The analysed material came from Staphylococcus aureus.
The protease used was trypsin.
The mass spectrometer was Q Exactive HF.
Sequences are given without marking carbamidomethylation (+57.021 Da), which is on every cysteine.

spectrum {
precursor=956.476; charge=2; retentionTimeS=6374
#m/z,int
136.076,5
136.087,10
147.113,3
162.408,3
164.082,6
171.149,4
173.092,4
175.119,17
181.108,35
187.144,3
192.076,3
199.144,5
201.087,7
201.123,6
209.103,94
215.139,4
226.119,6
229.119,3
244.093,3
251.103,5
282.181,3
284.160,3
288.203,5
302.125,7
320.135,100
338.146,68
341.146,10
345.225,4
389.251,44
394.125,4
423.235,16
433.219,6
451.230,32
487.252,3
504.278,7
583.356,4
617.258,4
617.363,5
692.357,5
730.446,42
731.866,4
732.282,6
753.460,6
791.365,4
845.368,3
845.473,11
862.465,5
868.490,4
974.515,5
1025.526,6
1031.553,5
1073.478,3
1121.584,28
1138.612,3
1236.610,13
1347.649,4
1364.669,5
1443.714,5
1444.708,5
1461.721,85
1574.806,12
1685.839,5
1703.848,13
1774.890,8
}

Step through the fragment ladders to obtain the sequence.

The neutral mass calculated from the precursor m/z 956.476 and charge 2+ is 1910.937 Da.

y ladder as read from the C-terminus, with water plus a proton (19.018) as the base:
y1 175.119: +156.101 = R
y2 288.203: +113.084 = L/I
y3 389.251: +101.048 = T
y4 504.278: +115.027 = D
y5 617.363: +113.085 = L/I
y6 730.446: +113.083 = L/I
y7 845.473: +115.027 = D
y8 974.515: +129.042 = E
y9 1121.584: +147.069 = F
y10 1236.610: +115.026 = D
y11 1364.669: +128.059 = Q
y12 1461.721: +97.052 = P
y13 1574.806: +113.085 = L/I
y14 1703.848: +129.042 = E
y15 1774.890: +71.042 = A
Spacing between the final y ion and MH+: 137.05 = H

b ladder as read from the N-terminus, with a proton (1.007) as the base:
b2 209.103: +208.096 = a gap that fits A + H (order open)
b3 338.146: +129.043 = E
b4 451.230: +113.084 = L/I
b ion 791.365: +340.135 = residues not identified by this step

Match: HAELPQDFEDLLDTIR, calculated mass 1910.937 Da. Note that the steps do not separate L from I.

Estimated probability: 99%
Explained peaks:
  173.092 internal-AE-CO
  175.119 y1
  181.108 a2
  187.144 internal-TI-CO
  201.087 internal-AE
  201.123 internal-DL-CO
  209.103 b2
  215.139 internal-TI
  226.119 internal-PQ
  229.119 internal-DL
  244.093 internal-QD
  288.203 y2
  320.135 b3-H2O
  338.146 b3
  341.146 internal-PQD
  389.251 y3
  423.235 a4
  433.219 b4-H2O
  451.230 b4
  487.252 y4-NH3
  504.278 y4
  617.258 internal-PQDFE
  617.363 y5
  730.446 y6
  732.282 internal-PQDFED
  791.365 b7
  845.473 y7
  974.515 y8
  1121.584 y9
  1236.610 y10
  1347.649 y11-NH3
  1364.669 y11
  1443.714 y12-H2O
  1444.708 y12-NH3
  1461.721 y12
  1574.806 y13
  1685.839 y14-H2O
  1703.848 y14
  1774.890 y15